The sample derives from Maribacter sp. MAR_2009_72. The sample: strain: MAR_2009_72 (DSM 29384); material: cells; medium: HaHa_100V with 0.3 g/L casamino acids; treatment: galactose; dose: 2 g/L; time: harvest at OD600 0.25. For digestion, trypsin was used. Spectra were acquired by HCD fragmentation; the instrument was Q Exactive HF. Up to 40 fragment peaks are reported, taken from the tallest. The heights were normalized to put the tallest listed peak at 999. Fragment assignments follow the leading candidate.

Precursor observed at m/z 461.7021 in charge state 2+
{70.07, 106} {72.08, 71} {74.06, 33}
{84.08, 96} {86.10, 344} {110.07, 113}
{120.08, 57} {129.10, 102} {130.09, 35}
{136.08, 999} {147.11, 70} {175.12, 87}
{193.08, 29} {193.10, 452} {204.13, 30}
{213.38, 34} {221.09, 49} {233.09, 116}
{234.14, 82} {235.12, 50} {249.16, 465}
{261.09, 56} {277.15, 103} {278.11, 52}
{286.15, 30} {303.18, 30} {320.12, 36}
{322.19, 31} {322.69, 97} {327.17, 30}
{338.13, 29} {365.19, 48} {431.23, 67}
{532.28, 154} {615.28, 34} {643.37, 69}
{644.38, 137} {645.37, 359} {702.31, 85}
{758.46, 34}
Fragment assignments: {"K-17 immonium": 84.08, "y(1)-18": 129.10, "y(1)-17": 130.09, "Y immonium": 136.08, "y(1)": 147.11, "a(2)": 193.10, "b(2)": 221.09, "y(2)": 234.14, "internal YSS-18": 320.12, "internal YSS": 338.13, "y(3)": 365.19, "y(5)": 615.28, "y(6)": 702.31}
Best hit: GYSSYMSK
Certainty: very high
Formula: C40H59N9O14S
Monoisotopic mass: 921.3902 Da
Bond coverage: 5 of 7
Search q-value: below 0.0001
Precursor neutral mass: 921.390 Da
Residues whose order the peaks leave open: G1-Y2, S4-Y5